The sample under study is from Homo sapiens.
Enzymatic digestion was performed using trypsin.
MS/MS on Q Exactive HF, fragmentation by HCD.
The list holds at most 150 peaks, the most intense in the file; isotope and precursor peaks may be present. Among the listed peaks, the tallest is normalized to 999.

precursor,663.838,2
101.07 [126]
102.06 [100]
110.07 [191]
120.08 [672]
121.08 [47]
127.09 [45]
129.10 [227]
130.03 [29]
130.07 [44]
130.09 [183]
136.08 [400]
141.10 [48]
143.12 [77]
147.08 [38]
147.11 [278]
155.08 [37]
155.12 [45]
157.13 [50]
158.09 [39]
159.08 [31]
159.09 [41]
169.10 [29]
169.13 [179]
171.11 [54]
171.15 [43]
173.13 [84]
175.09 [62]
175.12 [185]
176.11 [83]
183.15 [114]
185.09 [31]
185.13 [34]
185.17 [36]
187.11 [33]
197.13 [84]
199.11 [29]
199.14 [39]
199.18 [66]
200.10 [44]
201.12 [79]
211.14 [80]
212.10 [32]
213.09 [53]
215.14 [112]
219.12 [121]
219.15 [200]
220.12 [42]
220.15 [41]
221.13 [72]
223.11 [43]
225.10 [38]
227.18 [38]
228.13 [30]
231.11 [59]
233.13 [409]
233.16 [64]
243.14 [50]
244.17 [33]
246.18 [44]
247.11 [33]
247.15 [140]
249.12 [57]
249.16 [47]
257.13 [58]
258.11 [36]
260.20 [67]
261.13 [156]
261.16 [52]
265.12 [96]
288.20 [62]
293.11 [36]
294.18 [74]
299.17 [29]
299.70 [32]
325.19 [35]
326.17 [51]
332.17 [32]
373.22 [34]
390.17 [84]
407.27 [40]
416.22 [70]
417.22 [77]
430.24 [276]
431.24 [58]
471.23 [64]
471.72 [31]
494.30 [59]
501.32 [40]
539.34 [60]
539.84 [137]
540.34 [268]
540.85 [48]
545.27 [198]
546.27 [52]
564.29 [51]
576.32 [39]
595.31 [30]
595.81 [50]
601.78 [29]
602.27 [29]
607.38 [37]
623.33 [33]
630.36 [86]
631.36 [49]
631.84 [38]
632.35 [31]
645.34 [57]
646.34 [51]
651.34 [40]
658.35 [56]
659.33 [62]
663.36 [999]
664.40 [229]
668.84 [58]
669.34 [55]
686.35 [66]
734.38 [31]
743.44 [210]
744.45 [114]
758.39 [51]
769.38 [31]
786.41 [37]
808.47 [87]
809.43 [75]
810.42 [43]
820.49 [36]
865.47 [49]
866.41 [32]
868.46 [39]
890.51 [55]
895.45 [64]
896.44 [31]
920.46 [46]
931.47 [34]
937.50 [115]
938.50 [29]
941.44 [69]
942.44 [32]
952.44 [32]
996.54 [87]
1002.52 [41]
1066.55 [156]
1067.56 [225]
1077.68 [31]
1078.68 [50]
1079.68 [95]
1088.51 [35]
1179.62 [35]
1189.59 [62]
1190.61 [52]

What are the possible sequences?
M(ox)LEESNLSFLK
Confidence: high, 99%
Close rivals: none

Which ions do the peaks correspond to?
102.06 -> E immonium; 120.08 -> F immonium; 121.08 -> F immonium iso1; 129.10 -> y1-H2O; 130.09 -> y1-NH3; 147.11 -> y1; 197.13 -> b2-CH4SO; 233.13 -> a2; 260.20 -> y2; 261.13 -> b2; 326.17 -> b3-CH4SO; 390.17 -> b3; 407.27 -> y3; 494.30 -> y4; 607.38 -> y5; 631.84 -> precursor-CH4SO++; 769.38 -> b7-CH4SO; 808.47 -> y7; 937.50 -> y8; 938.50 -> y8 iso1; 1066.55 -> y9; 1179.62 -> y10

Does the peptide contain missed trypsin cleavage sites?
Count: 0.

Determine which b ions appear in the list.
b2 and b3.

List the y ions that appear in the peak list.
y1, y2, y3, y4, y5, y7, y8, y9 and y10.

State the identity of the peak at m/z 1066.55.
m/z 1066.55 corresponds to y9, i.e. the last 9 residues (EESNLSFLK), charge 1+.